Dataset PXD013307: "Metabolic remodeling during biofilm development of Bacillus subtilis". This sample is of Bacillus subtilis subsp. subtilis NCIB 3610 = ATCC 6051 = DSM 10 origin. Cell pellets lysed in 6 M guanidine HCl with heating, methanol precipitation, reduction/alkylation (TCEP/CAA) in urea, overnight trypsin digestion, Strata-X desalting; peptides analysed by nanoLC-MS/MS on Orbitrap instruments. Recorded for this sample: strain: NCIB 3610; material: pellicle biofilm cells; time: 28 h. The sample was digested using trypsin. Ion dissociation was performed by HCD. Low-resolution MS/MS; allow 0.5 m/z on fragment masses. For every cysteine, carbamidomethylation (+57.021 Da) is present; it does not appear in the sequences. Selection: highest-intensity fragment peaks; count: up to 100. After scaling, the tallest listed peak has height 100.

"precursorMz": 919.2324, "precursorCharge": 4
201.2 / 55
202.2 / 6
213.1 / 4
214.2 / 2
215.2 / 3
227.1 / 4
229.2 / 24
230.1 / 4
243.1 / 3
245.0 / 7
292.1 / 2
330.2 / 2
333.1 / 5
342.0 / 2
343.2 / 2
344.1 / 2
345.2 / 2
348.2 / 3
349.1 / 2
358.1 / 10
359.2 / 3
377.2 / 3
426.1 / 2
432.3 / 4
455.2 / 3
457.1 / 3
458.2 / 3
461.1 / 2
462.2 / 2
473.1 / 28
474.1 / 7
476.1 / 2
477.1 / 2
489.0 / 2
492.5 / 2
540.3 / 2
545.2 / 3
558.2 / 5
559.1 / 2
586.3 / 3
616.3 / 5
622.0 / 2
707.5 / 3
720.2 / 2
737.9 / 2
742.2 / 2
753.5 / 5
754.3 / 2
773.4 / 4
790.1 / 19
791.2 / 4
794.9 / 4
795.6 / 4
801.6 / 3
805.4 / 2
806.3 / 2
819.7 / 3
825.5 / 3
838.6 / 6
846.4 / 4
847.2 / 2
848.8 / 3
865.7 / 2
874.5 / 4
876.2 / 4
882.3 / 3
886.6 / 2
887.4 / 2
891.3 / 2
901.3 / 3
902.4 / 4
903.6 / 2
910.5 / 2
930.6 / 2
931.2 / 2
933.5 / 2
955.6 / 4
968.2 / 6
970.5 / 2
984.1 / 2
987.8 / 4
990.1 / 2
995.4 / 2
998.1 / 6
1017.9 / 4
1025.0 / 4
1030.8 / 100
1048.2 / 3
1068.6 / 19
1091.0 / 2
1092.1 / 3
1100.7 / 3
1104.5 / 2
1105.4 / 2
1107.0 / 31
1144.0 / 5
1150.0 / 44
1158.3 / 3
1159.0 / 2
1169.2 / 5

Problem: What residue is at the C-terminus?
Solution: Lysine, i.e. K.

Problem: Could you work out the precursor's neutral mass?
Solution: The m/z less the proton mass (1.00728), all multiplied by 4, is 3672.900 Da.

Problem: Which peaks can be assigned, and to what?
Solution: y3 333.1, y4 432.3, y5 545.2, y6 616.3, y7 753.5, y9 995.4, b2 229.2, b3 358.1, b4 473.1, b4-H2O 455.2, a2 201.2, b3+i 359.2, b4+i 474.1, y7+i 754.3

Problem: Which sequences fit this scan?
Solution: DIEDIPESVREGLTFILASHLDEVLEHALVGEK
Reliability: 0.99

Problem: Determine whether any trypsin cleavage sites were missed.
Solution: 1, on the C-terminal side of R10.

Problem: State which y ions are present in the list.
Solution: y3, y4, y5, y6, y7 and y9.